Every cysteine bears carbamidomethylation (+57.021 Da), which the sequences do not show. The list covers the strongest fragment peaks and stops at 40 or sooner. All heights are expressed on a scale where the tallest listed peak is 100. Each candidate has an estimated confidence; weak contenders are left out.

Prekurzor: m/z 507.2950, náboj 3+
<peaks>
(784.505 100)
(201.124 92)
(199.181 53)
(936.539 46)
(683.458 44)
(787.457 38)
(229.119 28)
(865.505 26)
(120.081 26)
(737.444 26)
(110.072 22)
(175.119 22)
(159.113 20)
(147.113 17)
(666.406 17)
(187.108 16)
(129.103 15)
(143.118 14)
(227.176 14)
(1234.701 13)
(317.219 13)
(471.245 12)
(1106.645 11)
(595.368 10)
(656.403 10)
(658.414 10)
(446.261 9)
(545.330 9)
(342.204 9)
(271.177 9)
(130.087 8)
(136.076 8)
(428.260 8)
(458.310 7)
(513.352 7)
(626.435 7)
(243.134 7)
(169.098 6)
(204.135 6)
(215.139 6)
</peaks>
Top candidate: VSVGAGIAQAAHALVR
Certainty: 99%
Modifications: none | Elemental formula: C66H114N22O19 | Calculated mass: 1518.8631 Da | Share of listed intensity explained: 30% | Bonds covered: 10 of 15 | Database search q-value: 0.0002 | Neutral mass: 1518.863 Da
Fragment assignments:
<peaks>
(784.505 100) (unassigned)
(201.124 92) (unassigned)
(199.181 53) (unassigned)
(936.539 46) (y9+)
(683.458 44) (unassigned)
(787.457 38) (unassigned)
(229.119 28) (unassigned)
(865.505 26) (y8+)
(120.081 26) (unassigned)
(737.444 26) (y7+)
(110.072 22) (immonium H)
(175.119 22) (y1+)
(159.113 20) (a2+)
(147.113 17) (unassigned)
(666.406 17) (y6+)
(187.108 16) (b2+)
(129.103 15) (unassigned)
(143.118 14) (unassigned)
(227.176 14) (unassigned)
(1234.701 13) (y13+)
(317.219 13) (unassigned)
(471.245 12) (unassigned)
(1106.645 11) (y11+)
(595.368 10) (y5+)
(656.403 10) (unassigned)
(658.414 10) (unassigned)
(446.261 9) (unassigned)
(545.330 9) (unassigned)
(342.204 9) (unassigned)
(271.177 9) (unassigned)
(130.087 8) (unassigned)
(136.076 8) (unassigned)
(428.260 8) (unassigned)
(458.310 7) (y4+)
(513.352 7) (unassigned)
(626.435 7) (unassigned)
(243.134 7) (unassigned)
(169.098 6) (b2-H2O+)
(204.135 6) (unassigned)
(215.139 6) (unassigned)
</peaks>

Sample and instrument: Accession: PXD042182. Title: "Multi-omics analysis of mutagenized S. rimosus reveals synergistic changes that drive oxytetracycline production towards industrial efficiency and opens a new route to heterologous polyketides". The sample originates from Streptomyces rimosus subsp. rimosus. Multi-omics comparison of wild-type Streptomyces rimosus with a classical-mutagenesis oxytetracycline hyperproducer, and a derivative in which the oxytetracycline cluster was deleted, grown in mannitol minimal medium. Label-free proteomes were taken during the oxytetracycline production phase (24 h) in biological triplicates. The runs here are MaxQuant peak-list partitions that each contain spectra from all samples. Conditions of this sample: material: cells. Proteins were cut into peptides with trypsin. The experiment used Q Exactive HF as its mass spectrometer. The software merged each recognised isotope cluster into one peak at charge 1.